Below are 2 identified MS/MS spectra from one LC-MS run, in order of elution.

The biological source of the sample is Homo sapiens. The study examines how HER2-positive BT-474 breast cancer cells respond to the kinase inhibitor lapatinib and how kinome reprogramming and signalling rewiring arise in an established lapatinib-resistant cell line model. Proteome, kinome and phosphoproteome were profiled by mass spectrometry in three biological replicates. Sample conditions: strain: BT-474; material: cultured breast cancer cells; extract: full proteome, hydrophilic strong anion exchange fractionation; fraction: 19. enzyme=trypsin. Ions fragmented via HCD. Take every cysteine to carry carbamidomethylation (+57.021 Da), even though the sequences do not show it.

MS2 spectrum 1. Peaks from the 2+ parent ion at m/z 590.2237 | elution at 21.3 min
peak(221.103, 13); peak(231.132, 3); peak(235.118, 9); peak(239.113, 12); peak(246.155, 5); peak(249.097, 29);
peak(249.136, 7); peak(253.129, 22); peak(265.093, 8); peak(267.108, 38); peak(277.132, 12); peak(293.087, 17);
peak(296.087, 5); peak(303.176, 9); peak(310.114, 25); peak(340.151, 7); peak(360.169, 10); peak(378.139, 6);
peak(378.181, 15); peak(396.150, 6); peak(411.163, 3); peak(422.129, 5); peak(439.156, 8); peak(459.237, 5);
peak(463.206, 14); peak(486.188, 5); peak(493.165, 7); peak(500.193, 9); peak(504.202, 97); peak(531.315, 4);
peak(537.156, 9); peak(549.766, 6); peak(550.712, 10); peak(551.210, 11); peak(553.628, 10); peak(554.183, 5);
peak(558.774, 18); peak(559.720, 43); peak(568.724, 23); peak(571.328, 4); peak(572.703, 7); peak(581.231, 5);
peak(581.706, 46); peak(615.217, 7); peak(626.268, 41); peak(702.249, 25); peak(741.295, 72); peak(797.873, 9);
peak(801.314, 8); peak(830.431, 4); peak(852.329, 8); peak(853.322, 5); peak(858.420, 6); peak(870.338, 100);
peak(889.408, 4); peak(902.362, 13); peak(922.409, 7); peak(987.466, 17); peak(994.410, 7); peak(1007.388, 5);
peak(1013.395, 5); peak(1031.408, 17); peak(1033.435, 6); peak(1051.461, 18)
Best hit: (carb)-EHEDYCGAR (99%)
Mods: carbamylation on the N-terminus
Elemental formula: C46H66N16O19S
What each peak is: 239.11 is internal HE-CO, 246.16 is y_2, 249.10 is internal HE-H2O, 267.11 is internal HE, 303.18 is y_3, 310.11 is b_2, 411.16 is a_3, 439.16 is b_3, 463.21 is y_4, 504.20 is y_8++, 554.18 is b_4, 626.27 is y_5, 741.30 is y_6, 852.33 is y_7-H2O, 870.34 is y_7, 1007.39 is y_8

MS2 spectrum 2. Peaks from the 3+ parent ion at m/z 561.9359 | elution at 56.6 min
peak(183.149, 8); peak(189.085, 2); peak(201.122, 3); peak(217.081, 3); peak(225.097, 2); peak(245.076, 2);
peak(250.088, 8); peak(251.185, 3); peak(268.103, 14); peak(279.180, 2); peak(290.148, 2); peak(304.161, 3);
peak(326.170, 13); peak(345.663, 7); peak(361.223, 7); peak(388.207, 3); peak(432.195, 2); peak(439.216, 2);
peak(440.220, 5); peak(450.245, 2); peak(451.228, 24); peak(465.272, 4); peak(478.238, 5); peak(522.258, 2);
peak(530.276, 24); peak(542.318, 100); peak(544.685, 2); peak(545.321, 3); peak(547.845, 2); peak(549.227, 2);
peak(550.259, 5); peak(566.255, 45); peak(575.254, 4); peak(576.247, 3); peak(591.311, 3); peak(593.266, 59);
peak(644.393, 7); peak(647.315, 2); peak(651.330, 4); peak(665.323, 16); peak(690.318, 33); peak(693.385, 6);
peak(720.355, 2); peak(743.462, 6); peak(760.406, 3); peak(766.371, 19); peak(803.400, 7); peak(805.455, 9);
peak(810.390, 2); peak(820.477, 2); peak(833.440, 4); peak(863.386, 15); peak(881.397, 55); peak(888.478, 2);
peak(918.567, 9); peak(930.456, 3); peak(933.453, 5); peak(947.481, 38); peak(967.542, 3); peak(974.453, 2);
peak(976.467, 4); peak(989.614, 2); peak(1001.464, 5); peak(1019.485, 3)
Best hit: (carb)-SHPLDPIDTVDFER (99%)
Mods: carbamylation on the N-terminus
Elemental formula: C73H110N20O26
What each peak is: 189.09 is internal DT-CO, 201.12 is internal TV, 217.08 is internal DT, 268.10 is b_2, 304.16 is y_2, 326.17 is internal PLD, 345.66 is b_6++, 432.20 is y_7-H2O++, 450.25 is a_4, 451.23 is y_3, 478.24 is b_4, 549.23 is y_4-NH3, 566.26 is y_4, 575.25 is b_5-H2O, 593.27 is b_5, 647.32 is y_5-H2O, 651.33 is internal PLDPID, 665.32 is y_5, 690.32 is b_6, 766.37 is y_6, 803.40 is b_7, 863.39 is y_7-H2O, 881.40 is y_7, 976.47 is y_8-H2O, 1001.46 is b_9-H2O, 1019.49 is b_9